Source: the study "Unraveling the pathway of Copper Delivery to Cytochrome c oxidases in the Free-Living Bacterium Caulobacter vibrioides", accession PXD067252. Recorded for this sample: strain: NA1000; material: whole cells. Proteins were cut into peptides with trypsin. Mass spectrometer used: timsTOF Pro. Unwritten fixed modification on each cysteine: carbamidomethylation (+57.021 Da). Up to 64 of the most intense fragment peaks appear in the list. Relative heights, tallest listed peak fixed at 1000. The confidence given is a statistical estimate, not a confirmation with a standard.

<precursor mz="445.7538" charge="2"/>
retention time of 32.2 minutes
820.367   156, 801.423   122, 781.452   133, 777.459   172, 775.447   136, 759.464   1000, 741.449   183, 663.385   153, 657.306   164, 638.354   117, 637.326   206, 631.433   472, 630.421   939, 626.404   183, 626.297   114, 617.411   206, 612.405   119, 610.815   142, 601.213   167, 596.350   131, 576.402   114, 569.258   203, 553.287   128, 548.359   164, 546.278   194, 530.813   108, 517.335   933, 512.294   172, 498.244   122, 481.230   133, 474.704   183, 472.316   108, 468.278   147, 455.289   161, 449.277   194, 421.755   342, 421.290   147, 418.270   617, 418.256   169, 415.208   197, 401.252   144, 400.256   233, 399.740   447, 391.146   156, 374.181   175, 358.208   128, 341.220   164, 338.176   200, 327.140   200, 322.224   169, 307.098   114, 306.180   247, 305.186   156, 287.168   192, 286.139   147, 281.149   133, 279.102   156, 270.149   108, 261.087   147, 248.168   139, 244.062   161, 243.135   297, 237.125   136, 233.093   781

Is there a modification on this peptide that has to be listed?
No, none.

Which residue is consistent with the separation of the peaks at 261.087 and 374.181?
The spacing of 113.094 matches leucine or isoleucine (L/I), whose residue mass is 113.084.

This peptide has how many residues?
8 amino acid residues.

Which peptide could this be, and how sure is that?
MELVIGTK [0.99]

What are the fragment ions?
mz,ion
233.093,a2
261.087,b2
287.168,y3-H2O
305.186,y3
374.181,b3
400.256,y4-H2O
418.270,y4
455.289,int ELVI
517.335,y5
612.405,y6-H2O
630.421,y6
741.449,y7-H2O
759.464,y7

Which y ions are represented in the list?
y3, y4, y5, y6 and y7.

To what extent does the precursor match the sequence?
The theoretical value, m/z 445.7544, yields a relative error of -1.4 ppm.